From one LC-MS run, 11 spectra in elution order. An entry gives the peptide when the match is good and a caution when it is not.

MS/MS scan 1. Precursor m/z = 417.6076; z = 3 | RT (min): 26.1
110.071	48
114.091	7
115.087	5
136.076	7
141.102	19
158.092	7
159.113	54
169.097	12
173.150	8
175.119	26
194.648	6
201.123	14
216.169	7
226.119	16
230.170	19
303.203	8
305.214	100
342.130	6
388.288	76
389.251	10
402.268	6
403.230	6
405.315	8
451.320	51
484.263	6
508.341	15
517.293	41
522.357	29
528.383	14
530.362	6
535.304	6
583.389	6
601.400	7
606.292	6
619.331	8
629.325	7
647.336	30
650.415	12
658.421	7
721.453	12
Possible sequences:
* K(+304.21)PAGAAK(+304.21)	0.85
Mass error: +0.5 ppm
Explained intensity: 32%
Bond coverage: 5 of 6
Order not shown by the fragments: K1-P2
Marked peaks: 451.32: y1+; 522.36: y2+; 650.42: y4+; 721.45: y5+; 530.36: b2+; 601.40: b3+; 658.42: b4+; 583.39: b3-H2O+; 405.32: a1+; 305.21: tag ion

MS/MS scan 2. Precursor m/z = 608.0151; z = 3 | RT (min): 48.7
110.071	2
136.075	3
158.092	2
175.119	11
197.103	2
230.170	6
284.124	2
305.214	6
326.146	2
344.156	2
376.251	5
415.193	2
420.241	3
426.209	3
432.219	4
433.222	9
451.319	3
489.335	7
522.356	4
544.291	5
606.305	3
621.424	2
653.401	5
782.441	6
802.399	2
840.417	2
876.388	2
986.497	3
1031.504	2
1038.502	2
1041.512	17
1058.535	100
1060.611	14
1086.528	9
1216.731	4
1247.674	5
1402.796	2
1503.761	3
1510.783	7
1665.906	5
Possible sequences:
* (+304.21)-DAN(+0.98)GRPDAVVAK(+304.21)	0.85
Mass error: -0.4 ppm
Explained intensity: 11%
Bond coverage: 6 of 11
Organism: Mus musculus
Order not shown by the fragments: A2-N3, G4-D7, A8-V9
Marked peaks: 451.32: y1+; 522.36: y2+; 621.42: y3+; 1216.73: y9+; 1402.80: y11+; 420.24: b1+; 606.31: b3+; 1031.50: b7+; 802.40: b5-NH3+; 305.21: tag ion

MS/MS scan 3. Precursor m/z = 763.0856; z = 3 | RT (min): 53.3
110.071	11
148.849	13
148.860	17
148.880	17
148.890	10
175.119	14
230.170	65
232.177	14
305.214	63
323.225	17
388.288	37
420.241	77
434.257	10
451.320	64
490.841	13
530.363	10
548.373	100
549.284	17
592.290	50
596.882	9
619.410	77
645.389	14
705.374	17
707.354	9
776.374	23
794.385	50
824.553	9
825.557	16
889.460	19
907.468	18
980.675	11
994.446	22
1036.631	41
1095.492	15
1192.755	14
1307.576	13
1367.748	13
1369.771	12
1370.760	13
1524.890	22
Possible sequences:
* (+304.21)-N(+0.98)GDIC(+57.02)ETPDK(+304.21)PK(+304.21)	0.99
Mass error: +0.1 ppm
Explained intensity: 47%
Bond coverage: 8 of 11
Order not shown by the fragments: G2-D3, C5-E6, P8-D9
Marked peaks: 451.32: y1+; 548.37: y2+; 980.68: y3+; 490.84: y3++; 1192.76: y5+; 596.88: y5++; 420.24: b1+; 592.29: b3+; 705.37: b4+; 994.45: b6+; 1095.49: b7+; 1307.58: b9+; 530.36: y2-H2O+; 645.39: internal-PDK(+304.21); 305.21: tag ion

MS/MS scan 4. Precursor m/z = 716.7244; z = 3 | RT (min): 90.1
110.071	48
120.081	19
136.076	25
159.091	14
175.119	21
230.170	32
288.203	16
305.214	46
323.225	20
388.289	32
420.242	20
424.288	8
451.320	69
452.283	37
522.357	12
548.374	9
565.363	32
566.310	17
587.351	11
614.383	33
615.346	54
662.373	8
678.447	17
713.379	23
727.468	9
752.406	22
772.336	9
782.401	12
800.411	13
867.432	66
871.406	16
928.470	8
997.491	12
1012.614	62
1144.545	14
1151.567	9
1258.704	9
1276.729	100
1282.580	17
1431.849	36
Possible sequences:
* (+304.21)-SSSFSQSEYLIYK(+304.21) as its M+1 isotope	0.99
Explained intensity: 29%
Bond coverage: 8 of 12
Organism: Mus musculus
Order not shown by the fragments: S1-S3, S7-E8, Y9-L10
Marked peaks: 451.32: y1+; 614.38: y2+; 727.47: y3+; 566.31: b3+; 713.38: b4+; 800.41: b5+; 928.47: b6+; 1144.55: b8+; 782.40: b5-H2O+; 997.49: b7-H2O+; 120.08: imm F; 136.08: imm Y; 305.21: tag ion

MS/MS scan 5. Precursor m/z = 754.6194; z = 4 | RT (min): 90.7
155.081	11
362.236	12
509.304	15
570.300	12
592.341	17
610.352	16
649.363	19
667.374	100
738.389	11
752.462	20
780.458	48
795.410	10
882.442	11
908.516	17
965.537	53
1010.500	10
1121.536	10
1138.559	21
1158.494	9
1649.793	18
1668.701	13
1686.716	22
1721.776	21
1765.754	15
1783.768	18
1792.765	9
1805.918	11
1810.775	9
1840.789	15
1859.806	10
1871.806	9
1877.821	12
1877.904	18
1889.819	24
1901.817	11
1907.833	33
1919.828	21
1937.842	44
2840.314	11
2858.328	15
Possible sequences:
* (+304.21)-GFTGLQGLPGPPGPSGDQGASGPAGPSGPR and a calcium ion in place of two protons (+37.947 Da), position not fixed by the fragments	0.90
Organism: Mus musculus
Marked peaks: 570.30: y6+; 738.39: y8+; 795.41: y9+; 882.44: y10+; 1010.50: y12+; 1138.56: y13+; 1686.72: y19+; 1783.77: y20+; 1840.79: y21+; 1937.84: y22+; 362.24: b1+; 509.30: b2+; 610.35: b3+; 667.37: b4+; 780.46: b5+; 908.52: b6+; 965.54: b7+; 1877.90: b17+; 1121.54: y13-NH3+; 1668.70: y19-H2O+; 1765.75: y20-H2O+; 1919.83: y22-H2O+; 592.34: b3-H2O+; 649.36: b4-H2O+; 752.46: a5+; 155.08: internal-PG

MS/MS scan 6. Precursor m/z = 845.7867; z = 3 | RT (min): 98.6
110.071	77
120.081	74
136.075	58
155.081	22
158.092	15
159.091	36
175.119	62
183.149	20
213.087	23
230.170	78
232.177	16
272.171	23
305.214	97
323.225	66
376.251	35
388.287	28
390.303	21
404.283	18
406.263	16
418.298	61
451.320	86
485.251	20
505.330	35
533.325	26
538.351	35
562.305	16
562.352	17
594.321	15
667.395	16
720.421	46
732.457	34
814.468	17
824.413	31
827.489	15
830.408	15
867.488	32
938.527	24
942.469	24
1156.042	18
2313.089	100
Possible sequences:
* (+304.21)-LSASGFAQGVSIEAMNESK(+304.21) as its M+1 isotope	0.90
Explained intensity: 36%
Bond coverage: 8 of 18
Organism: Mus musculus
Order not shown by the fragments: A3-G5, Q8-N16
Marked peaks: 451.32: y1+; 538.35: y2+; 667.40: y3+; 418.30: b1+; 505.33: b2+; 720.42: b5+; 867.49: b6+; 938.53: b7+; 390.30: a1+; 120.08: imm F; 305.21: tag ion

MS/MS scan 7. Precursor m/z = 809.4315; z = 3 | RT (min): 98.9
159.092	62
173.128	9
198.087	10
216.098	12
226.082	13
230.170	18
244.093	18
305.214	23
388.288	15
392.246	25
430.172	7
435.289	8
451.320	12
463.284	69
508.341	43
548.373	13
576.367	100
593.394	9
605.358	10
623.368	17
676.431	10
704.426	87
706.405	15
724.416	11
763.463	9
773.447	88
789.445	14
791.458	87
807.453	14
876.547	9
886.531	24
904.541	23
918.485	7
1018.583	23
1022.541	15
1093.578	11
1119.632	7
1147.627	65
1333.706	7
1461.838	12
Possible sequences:
* (+304.21)-SALQSINEWASQT(-18.01)TDGK(+304.21)	0.45
* (+304.21)-SALQSINEWASQTT(-18.01)DGK(+304.21)	0.40
The doubt is over which residue is modified.
Organism: Mus musculus
Marked peaks under the best match: 451.32: y1+; 508.34: y2+; 623.37: y3+; 724.42: y4+; 807.45: y5+; 1022.54: y7+; 1093.58: y8+; 392.25: b1+; 463.28: b2+; 576.37: b3+; 704.43: b4+; 791.46: b5+; 904.54: b6+; 1018.58: b7+; 1147.63: b8+; 1333.71: b9+; 605.36: y3-H2O+; 706.41: y4-H2O+; 789.45: y5-H2O+; 918.49: y6-NH3+; 773.45: b5-H2O+; 886.53: b6-H2O+; 435.29: a2+; 548.37: a3+; 676.43: a4+; 763.46: a5+; 876.55: a6+; 1119.63: a8+; 198.09: internal-QS-H2O; 216.10: internal-QS; 226.08: internal-NE-H2O; 244.09: internal-NE; 430.17: internal-NEW; 159.09: imm W; 305.21: tag ion

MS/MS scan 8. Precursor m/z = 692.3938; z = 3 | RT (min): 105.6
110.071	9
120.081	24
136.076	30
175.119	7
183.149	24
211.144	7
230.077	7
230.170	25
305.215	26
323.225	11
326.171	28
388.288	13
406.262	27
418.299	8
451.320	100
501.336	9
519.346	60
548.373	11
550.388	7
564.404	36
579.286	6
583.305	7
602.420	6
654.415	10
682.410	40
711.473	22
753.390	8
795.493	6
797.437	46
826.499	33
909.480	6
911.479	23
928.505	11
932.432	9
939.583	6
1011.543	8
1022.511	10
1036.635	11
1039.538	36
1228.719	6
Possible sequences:
* (+304.21)-TLYN(+0.98)NQPIDFLK(+304.21)	0.98
Mass error: -0.0 ppm
Explained intensity: 80%
Bond coverage: 11 of 11
Organism: Mus musculus
Order not shown by the fragments: none
Marked peaks: 451.32: y1+; 564.40: y2+; 711.47: y3+; 826.50: y4+; 939.58: y5+; 1036.64: y6+; 406.26: b1+; 519.35: b2+; 682.41: b3+; 797.44: b4+; 911.48: b5+; 1039.54: b6+; 501.34: b2-H2O+; 1022.51: b6-NH3+; 654.42: a3+; 1011.54: a6+; 183.15: internal-PI-CO; 211.14: internal-PI; 230.08: internal-N(+0.98)N; 326.17: internal-PID; 120.08: imm F; 136.08: imm Y; 305.22: tag ion

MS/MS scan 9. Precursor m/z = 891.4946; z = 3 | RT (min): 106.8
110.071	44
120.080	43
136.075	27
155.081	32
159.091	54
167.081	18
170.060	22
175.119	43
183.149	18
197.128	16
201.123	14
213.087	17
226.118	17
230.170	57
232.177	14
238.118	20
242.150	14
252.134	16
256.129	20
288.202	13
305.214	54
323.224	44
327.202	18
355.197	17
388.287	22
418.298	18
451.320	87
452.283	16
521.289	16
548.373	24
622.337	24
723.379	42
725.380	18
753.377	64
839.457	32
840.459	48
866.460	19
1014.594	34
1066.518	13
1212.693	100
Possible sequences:
* (+304.21)-TDTMIQTPGPLPTPQLTSTVLR as its M+1 isotope	0.90
Explained intensity: 36%
Bond coverage: 8 of 21
Organism: Mus musculus
Order not shown by the fragments: T1-D2, Q6-L11, P12-T13, P14-V20
Marked peaks: 175.12: y1+; 288.20: y2+; 1014.59: y9+; 1212.69: y11+; 521.29: b2+; 622.34: b3+; 753.38: b4+; 866.46: b5+; 725.38: a4+; 238.12: internal-TPG-H2O; 252.13: internal-PGP; 256.13: internal-TPG; 305.21: tag ion

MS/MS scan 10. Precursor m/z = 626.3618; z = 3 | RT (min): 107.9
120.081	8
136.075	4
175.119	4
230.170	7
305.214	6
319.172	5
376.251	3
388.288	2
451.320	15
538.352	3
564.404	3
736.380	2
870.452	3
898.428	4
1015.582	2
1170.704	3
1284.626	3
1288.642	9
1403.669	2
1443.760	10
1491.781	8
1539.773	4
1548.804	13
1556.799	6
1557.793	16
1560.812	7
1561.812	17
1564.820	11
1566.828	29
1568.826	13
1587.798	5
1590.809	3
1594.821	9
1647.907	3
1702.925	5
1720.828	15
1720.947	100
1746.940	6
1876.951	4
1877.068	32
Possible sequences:
* (+304.21)-AAMEALVVEVSK(+304.21) with a sodium ion in place of a proton (+21.982 Da); the site is not settled	0.35
Marked peaks: 451.32: y1+; 538.35: y2+; 1170.70: y8+; 376.25: b1+; 1877.07: parent+; 305.21: tag ion

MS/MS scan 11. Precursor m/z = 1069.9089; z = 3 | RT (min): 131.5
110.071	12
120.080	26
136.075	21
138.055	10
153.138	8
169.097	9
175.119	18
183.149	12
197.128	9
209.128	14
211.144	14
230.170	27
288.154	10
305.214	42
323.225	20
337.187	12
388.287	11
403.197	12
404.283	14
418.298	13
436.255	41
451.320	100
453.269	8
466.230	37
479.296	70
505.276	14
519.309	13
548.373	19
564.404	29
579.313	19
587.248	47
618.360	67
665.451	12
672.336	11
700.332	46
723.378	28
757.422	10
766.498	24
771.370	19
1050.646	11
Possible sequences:
* (+304.21)-MC(+47.98)LAADVPLIESGTAGYLGQVTTIK(+304.21)	0.40
Marked peaks: 451.32: y1+; 564.40: y2+; 665.45: y3+; 766.50: y4+; 1050.65: y7+; 436.26: b1+; 587.25: b2+; 700.33: b3+; 771.37: b4+; 672.34: a3+; 453.27: internal-PLIE; 136.08: imm Y; 305.21: tag ion

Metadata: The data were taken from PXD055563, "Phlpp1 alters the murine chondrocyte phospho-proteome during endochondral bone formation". Biological source: Mus musculus. Conditions of this sample: material: chondrocytes; extract: total protein (unenriched); fraction: 08. Digestion: trypsin. Spectra from Orbitrap Fusion Lumos.